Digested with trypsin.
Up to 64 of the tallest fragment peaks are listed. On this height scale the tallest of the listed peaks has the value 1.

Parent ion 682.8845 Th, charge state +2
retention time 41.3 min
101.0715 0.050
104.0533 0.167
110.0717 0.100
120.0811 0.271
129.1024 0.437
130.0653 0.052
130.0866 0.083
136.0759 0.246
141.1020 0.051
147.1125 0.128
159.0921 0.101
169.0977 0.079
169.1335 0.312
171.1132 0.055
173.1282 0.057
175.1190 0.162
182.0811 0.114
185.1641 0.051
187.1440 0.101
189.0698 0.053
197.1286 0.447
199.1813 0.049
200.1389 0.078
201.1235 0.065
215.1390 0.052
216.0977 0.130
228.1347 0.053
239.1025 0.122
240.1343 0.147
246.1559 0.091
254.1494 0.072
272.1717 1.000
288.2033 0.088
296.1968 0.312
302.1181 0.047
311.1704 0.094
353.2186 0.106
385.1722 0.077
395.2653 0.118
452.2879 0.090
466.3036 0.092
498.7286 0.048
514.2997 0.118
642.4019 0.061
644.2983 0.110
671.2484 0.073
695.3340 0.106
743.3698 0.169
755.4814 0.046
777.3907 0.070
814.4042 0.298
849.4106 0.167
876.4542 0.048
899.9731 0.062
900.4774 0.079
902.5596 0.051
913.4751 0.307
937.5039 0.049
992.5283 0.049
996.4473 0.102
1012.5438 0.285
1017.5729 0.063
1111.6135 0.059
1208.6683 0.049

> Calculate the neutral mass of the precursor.
M = (m/z − 1.00728) × 2 = 1363.754 Da.

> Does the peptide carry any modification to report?
The answer is no.

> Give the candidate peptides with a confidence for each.
GVPVVVAVEQDPR (0.90)

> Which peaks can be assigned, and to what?
| m/z | ion |
|---|---|
| 101.0715 | Imm-Q |
| 129.1024 | a2 |
| 175.1190 | y1 |
| 254.1494 | b3 |
| 272.1717 | y2 |
| 296.1968 | internal-VPV |
| 353.2186 | b4 |
| 395.2653 | internal-VPVV |
| 452.2879 | b5 |
| 466.3036 | internal-PVVVA |
| 644.2983 | y5 |
| 743.3698 | y6 |
| 814.4042 | y7 |
| 913.4751 | y8 |
| 1012.5438 | y9 |
| 1111.6135 | y10 |
| 1208.6683 | y11 |
Further peaks fit a co-eluting peptide: APAAPATDPGM(+15.99)MGY (2+, m/z 683.29): b2 169.0977, y1 182.0811, y2 239.1025, b3 240.1343, b4 311.1704, b8 695.3340, b10 849.4106, b11 996.4473